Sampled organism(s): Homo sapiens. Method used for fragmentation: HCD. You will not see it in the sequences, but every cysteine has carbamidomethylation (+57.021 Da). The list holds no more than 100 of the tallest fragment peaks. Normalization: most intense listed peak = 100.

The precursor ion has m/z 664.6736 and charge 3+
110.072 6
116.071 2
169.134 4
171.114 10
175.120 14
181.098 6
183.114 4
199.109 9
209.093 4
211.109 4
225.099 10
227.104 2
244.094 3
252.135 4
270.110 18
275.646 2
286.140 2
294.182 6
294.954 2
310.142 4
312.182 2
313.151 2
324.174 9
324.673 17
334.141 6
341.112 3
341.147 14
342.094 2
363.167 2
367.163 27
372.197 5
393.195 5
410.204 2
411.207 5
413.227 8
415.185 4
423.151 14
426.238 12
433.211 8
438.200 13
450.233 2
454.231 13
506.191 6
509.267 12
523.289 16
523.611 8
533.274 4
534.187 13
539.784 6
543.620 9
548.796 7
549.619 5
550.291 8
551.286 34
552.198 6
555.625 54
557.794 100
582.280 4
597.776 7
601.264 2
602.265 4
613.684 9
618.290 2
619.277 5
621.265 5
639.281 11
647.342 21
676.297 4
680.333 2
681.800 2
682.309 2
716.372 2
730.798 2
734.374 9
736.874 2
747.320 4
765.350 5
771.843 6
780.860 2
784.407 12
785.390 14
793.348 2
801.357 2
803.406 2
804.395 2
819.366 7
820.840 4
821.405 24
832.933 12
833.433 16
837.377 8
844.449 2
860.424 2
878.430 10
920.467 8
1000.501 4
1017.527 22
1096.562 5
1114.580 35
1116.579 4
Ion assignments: y1 +R = 175.120, y2 +H = 312.182, y3 +T = 413.227, y4 +H = 550.291, y4^2 = 275.646, y5 +P = 647.342, y5^2 = 324.174, y6 +S = 734.374, y7 +S = 821.405, y7^2 = 411.207, y8 +V = 920.467, y9 +P = 1017.527, y9^2 = 509.267, y10 +P = 1114.580, y10^2 = 557.794, y15^2 = 784.407, y16^2 +P = 832.933, y16^3 = 555.625, b2 +EP = 227.104, b8 = 765.350, b9 +L = 878.430, y9-NH3 = 1000.501, y10-H2O = 1096.562, b2-H2O = 209.093, b3-H2O = 310.142, b7-H2O = 676.297, b9-H2O = 860.424, a2 = 199.109, int. GDA = 244.094, int. PPG = 252.135, int. PGD = 270.110, int. PPV = 294.182, int. PGDA = 341.147, int. PPGD = 367.163, int. PPGDA = 438.200, int. PGDAL = 454.231, int. PPGDAL = 551.286, imm H = 110.072, y16^2+i = 833.433
Possible identities:
  EPTPPGDALPPVSSPHTHR, probability 0.99
PTMs: none
Theoretical neutral mass: 1990.9861 Da
Mass error: +6.5 ppm
Species: Homo sapiens
Order not shown by the fragments: E1-P2, P5-A8